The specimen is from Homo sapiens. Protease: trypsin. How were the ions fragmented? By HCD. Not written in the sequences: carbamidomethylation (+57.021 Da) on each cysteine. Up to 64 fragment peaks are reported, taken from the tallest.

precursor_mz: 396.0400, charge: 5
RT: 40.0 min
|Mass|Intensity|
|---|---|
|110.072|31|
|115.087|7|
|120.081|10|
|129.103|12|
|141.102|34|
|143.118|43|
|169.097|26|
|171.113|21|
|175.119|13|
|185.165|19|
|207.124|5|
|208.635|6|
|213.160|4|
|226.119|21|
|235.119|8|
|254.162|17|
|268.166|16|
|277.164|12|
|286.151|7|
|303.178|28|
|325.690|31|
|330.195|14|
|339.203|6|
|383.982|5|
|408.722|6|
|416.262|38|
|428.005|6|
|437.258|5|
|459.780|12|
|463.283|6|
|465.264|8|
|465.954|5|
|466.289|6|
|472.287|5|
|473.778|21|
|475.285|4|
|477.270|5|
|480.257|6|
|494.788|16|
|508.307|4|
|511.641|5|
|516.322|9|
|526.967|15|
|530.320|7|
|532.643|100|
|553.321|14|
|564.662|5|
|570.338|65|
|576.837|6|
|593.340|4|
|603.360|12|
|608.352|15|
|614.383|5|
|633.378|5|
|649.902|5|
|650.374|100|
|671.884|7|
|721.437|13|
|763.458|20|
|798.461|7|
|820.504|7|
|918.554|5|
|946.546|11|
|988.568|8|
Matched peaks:
110.072  imm. H
141.102  a2
143.118  int. AV-28
169.097  b2
171.113  int. AV
175.119  y1
185.165  int. VL-28
207.124  int. PH-28
208.635  y3^2
213.160  int. VL
226.119  int. PQ
235.119  int. PH
254.162  int. PR
268.166  b3
277.164  y4^2
286.151  y2-17
303.178  y2
325.690  y5^2
330.195  y8^3
339.203  int. PQL
416.262  y3
475.285  b13^3
480.257  int. PRPE
494.788  y8^2
532.643  y13^3
553.321  y4
570.338  y14^3
603.360  y15^3
608.352  int. PRPEK
650.374  y5
671.884  y11^2
763.458  y6
798.461  y13^2
988.568  y8
Sequence: PAVLPRPEKPQLPHLQR, probability 99%
Modifications: none; Matched intensity: 78%; From protein: SH3 domain-binding protein 2 (SH3BP2, P78314); Location: 399-415; Organism: Homo sapiens; Observed mass: 1975.164 Da; Residues the ladder does not order: P1-A2, P5-R6, P7-K9, P10-Q11